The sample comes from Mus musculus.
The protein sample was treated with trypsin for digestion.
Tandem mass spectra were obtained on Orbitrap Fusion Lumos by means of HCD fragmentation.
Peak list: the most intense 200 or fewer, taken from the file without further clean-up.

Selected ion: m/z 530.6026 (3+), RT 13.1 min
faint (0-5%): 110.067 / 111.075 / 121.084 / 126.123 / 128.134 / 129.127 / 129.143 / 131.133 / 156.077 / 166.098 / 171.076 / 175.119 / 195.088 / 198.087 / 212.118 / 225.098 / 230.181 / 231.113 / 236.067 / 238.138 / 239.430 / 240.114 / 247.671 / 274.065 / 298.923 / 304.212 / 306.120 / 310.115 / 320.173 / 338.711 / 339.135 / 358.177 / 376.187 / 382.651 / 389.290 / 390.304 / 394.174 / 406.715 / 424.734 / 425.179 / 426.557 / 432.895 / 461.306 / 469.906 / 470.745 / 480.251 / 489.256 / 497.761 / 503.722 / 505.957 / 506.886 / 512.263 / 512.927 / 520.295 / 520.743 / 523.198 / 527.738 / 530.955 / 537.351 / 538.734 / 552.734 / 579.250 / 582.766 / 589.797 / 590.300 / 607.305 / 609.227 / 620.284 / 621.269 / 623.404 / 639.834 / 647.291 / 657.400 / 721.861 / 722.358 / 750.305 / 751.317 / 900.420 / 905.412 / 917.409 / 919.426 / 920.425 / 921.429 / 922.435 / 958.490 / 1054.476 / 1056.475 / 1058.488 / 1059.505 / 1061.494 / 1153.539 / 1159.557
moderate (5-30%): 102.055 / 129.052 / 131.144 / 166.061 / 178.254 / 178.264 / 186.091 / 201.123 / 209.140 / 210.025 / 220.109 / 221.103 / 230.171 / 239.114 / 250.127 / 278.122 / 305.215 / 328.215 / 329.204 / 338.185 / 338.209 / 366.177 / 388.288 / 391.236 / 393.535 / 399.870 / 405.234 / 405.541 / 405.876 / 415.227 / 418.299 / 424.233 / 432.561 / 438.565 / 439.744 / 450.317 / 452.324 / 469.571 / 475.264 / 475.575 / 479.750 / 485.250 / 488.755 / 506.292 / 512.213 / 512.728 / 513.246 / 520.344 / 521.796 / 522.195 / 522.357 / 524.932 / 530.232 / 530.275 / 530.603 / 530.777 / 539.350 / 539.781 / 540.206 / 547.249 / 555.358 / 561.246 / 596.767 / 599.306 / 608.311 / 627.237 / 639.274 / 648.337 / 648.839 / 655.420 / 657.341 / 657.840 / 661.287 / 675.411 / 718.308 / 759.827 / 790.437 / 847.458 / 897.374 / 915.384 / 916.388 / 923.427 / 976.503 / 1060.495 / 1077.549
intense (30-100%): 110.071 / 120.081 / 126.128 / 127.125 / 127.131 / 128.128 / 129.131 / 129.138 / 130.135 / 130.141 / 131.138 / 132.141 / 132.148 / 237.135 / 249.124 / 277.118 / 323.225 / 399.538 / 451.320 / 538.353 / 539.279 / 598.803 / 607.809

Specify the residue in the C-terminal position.
Lysine, i.e. K.

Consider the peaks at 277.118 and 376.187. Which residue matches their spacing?
Gap 99.069: valine (V), residue mass 99.068.

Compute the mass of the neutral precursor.
1588.786 Da, i.e. (m/z − 1.00728) × 3.

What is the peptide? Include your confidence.
FEVHTEGDHSK[+304.2071] 0.99

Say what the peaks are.
451.32 y1, 538.35 y2, 675.41 y3, 338.21 y3^2+, 790.44 y4, 847.46 y5, 424.23 y5^2+, 976.50 y6, 488.76 y6^2+, 1077.55 y7, 539.28 y7^2+, 607.81 y8^2+, 405.54 y8^3+, 657.34 y9^2+, 438.57 y9^3+, 721.86 y10^2+, 277.12 b2, 376.19 b3, 513.25 b4, 915.38 b8, 520.34 y2-H2O, 657.40 y3-H2O, 329.20 y3-H2O^2+, 415.23 y5-H2O^2+, 958.49 y6-H2O, 479.75 y6-H2O^2+, 598.80 y8-H2O^2+, 648.34 y9-H2O^2+, 358.18 b3-H2O, 897.37 b8-H2O, 249.12 a2, 485.25 a4, 530.60 prec^3+, 209.14 VH-CO internal, 221.10 HT-H2O internal, 225.10 HS internal, 237.14 VH internal, 239.11 HT internal, 310.12 GDH internal, 320.17 VHT-H2O internal, 338.19 VHT internal, 366.18 EVH internal, 425.18 HTEG internal, 102.06 immonium E, 110.07 immonium H, 120.08 immonium F, 305.22 cleaved tag, 126.12 reporter, 126.13 reporter, 127.13 reporter, 127.13 reporter, 128.13 reporter, 128.13 reporter, 129.13 reporter, 129.13 reporter, 129.14 reporter, 129.14 reporter, 130.14 reporter, 130.14 reporter, 131.13 reporter, 131.14 reporter, 131.14 reporter, 132.14 reporter, 132.15 reporter, 111.08 immonium H M+1, 121.08 immonium F M+1, 238.14 VH internal M+1, 250.13 a2 M+1, 278.12 b2 M+1, 338.71 y3^2+ M+1, 405.88 y8^3+ M+1, 424.73 y5^2+ M+1, 452.32 y1 M+1, 480.25 y6-H2O^2+ M+1, 489.26 y6^2+ M+1, 539.78 y7^2+ M+1, 599.31 y8-H2O^2+ M+1, 608.31 y8^2+ M+1, 648.84 y9-H2O^2+ M+1, 657.84 y9^2+ M+1, 722.36 y10^2+ M+1, 916.39 b8 M+1